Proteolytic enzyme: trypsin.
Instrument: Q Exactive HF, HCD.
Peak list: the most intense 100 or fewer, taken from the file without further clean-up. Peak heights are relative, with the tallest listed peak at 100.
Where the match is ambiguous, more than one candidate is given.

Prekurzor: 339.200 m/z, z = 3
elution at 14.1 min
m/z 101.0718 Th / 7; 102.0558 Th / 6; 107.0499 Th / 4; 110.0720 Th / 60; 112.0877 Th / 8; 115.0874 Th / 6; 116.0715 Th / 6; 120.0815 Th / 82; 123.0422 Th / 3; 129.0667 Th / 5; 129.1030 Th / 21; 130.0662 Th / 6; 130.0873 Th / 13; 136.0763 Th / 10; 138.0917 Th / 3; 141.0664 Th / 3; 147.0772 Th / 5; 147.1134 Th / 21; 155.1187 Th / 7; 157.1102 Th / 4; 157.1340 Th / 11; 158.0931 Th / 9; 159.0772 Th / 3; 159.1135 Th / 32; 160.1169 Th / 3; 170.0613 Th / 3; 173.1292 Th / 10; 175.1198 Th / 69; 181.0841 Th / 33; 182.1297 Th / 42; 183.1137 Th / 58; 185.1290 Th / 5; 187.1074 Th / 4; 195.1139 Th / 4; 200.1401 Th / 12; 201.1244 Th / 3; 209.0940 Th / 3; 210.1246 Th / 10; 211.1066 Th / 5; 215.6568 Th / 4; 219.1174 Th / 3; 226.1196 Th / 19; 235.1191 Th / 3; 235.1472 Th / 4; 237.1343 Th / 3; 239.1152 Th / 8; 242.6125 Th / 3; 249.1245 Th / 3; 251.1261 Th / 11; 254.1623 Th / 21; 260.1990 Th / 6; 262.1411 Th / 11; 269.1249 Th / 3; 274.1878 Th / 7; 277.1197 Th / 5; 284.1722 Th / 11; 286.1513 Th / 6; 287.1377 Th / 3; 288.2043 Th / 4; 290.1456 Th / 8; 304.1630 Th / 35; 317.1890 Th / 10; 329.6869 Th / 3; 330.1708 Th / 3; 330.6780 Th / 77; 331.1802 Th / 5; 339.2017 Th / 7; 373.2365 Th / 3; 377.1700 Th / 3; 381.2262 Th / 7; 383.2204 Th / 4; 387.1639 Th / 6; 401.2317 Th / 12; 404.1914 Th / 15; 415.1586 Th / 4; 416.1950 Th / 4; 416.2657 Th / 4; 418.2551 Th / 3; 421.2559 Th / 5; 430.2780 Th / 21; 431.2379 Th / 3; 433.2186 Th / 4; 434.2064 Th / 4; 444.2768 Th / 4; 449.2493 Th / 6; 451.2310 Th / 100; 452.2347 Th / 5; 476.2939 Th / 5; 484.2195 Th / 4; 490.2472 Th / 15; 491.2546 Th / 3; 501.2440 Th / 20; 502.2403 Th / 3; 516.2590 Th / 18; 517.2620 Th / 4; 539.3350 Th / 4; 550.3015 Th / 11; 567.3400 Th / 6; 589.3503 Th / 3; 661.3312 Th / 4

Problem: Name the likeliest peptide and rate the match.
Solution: HTPLHLAAR
Probability correct: 95%

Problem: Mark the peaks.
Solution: 110.0720 is imm H | 112.0877 is imm R-NH3 | 157.1102 is y1-H2O | 158.0931 is y1-NH3 | 175.1198 is y1 | 239.1152 is b2 | 284.1722 is y5++ | 317.1890 is y3 | 421.2559 is a4 | 430.2780 is y4 | 431.2379 is b4-H2O | 449.2493 is b4 | 550.3015 is y5-NH3 | 567.3400 is y5
Likely co-fragmented peptide: RPFDPNDR, 3+, precursor 339.50. Ions: 254.1623 is b2 | 290.1456 is y2 | 401.2317 is b3 | 404.1914 is y3 | 501.2440 is y4 | 516.2590 is b4